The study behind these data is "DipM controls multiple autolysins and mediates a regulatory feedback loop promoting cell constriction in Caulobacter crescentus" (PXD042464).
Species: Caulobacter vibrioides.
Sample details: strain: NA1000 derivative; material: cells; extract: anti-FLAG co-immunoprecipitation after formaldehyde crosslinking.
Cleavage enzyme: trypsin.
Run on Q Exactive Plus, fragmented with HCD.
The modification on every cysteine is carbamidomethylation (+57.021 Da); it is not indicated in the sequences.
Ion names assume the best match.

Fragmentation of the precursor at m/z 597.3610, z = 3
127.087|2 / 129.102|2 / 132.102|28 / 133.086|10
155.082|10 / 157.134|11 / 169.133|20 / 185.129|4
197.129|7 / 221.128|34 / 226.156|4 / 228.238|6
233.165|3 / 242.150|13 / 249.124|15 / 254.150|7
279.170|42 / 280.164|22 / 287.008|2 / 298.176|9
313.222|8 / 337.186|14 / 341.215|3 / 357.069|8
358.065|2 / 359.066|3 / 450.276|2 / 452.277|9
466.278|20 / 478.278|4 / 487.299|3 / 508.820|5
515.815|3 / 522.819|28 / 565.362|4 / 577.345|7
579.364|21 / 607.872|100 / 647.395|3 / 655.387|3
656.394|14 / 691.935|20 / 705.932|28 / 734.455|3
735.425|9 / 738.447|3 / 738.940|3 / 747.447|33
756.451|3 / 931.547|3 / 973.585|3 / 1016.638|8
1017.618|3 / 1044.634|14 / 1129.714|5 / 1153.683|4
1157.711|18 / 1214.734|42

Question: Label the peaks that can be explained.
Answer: y1 (132.102); y2 (279.170); b2 (185.129); b3 (242.150); b4 (341.215); b5 (478.278); b7 (735.425); b9 (931.547); b9²⁺ (466.278); b10 (1044.634); b10²⁺ (522.819); b11 (1157.711); b11²⁺ (579.364); b12 (1214.734); b12²⁺ (607.872); b13²⁺ (656.394); b14²⁺ (705.932); b15²⁺ (756.451); b13-H2O²⁺ (647.395); b15-H2O²⁺ (747.447); a2 (157.134); a4 (313.222); a10 (1016.638); a11 (1129.714); int GP-CO (127.087); int GP (155.082); int PV-CO (169.133); int PV (197.129); int TF-CO (221.128); int TF (249.124); int GPV (254.150); int PVT-H2O (280.164); int PVT (298.176)

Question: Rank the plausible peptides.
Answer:
#1 ALGVHTRPVLLGPVTFL - secure

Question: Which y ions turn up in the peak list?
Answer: y1 and y2.